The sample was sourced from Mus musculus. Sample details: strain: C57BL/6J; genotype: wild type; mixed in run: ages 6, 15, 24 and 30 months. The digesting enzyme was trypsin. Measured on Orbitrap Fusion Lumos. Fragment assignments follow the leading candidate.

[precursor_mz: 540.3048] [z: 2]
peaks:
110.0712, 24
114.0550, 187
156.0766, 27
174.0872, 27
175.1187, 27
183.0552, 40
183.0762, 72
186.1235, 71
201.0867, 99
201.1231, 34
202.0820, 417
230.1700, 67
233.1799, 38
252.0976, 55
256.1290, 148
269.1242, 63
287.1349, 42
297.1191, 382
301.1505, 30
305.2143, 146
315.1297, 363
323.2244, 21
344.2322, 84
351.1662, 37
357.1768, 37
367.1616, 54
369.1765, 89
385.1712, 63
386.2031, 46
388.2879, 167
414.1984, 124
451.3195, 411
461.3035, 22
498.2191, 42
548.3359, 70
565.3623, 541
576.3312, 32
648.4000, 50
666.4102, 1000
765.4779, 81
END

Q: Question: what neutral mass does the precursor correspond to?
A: By the relation M = (m/z − 1.00728) × 2, M is 1078.595 Da.

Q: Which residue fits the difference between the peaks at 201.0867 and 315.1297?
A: Taking the difference yields 114.0430, in agreement with asparagine (N), residue mass 114.0429.

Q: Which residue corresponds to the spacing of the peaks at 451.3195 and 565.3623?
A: The two peaks differ by 114.0428; this matches asparagine (N), residue mass 114.0429.

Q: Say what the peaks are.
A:
mz,ion
451.3195,y1
565.3623,y2
666.4102,y3
765.4779,y4
114.0550,b1
201.0867,b2
315.1297,b3
414.1984,b4
548.3359,y2-NH3
648.4000,y3-H2O
183.0762,b2-H2O
297.1191,b3-H2O
498.2191,b5-NH3
287.1349,a3
386.2031,a4
174.0872,SN-CO internal
201.1231,VT internal
202.0820,SN internal
301.1505,SNV internal
305.2143,intact tag

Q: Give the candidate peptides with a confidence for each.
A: [Acetyl]-ASNVTNK[TMTpro], very high, 99%

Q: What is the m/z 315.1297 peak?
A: m/z 315.1297 is b3: the first 3 residues (ASN), charge 1+.

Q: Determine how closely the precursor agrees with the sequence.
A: Calc. m/z 540.3044, error +0.7 ppm.

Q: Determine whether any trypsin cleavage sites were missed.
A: There are none.